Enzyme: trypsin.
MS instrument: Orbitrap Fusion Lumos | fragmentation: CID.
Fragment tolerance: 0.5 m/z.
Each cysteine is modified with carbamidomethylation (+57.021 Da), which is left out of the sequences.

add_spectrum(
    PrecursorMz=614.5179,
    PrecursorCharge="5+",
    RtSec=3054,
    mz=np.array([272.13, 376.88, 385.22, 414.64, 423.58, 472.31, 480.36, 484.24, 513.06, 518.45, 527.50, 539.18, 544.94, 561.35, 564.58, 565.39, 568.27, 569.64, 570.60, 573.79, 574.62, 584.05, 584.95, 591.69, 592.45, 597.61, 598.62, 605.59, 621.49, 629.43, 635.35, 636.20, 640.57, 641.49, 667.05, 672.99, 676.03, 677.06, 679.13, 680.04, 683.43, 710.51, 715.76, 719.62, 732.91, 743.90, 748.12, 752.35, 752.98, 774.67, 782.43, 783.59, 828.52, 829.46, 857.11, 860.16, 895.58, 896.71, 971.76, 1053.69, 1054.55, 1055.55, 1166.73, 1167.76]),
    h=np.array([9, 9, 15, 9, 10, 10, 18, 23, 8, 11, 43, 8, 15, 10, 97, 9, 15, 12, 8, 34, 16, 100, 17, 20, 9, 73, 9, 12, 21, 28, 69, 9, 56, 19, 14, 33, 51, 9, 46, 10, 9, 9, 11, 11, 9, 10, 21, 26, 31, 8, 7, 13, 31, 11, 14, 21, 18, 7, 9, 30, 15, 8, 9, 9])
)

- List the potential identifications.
  AAEIVKDTPGAILASQFDNPANPAIHHDR, probability 0.99

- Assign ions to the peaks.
  584.05 [b12^2], 564.58 [y10^2 or y4], 597.61 [y16^3], 635.35 [y17^3], 640.57 [b13^2], 676.03 [b14^2], 679.13 [y12^2], 527.50 [b11^2], 573.79 [y15^3], 672.99 [y18^3], 828.52 [b8], 1053.69 [b11], 484.24 [b5], 621.49 [y11^2], 860.16 [y15^2], 895.58 [y16^2 or y25^3], 480.36 [y8^2], 544.94 [y14^3], 385.22 [b4], 1054.55 [b11 iso1], 857.11 [b17^2], 783.59 [b16^2], 719.62 [b15^2], 829.46 [b8 iso1], 715.76 [y20^3], 423.58 [y7^2], 1166.73 [b12], 710.51 [b7-17 or b15-18^2], 1167.76 [b12 iso1], 971.76 [b19^2], 272.13 [b3]

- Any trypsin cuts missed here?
  1 in total, after K6.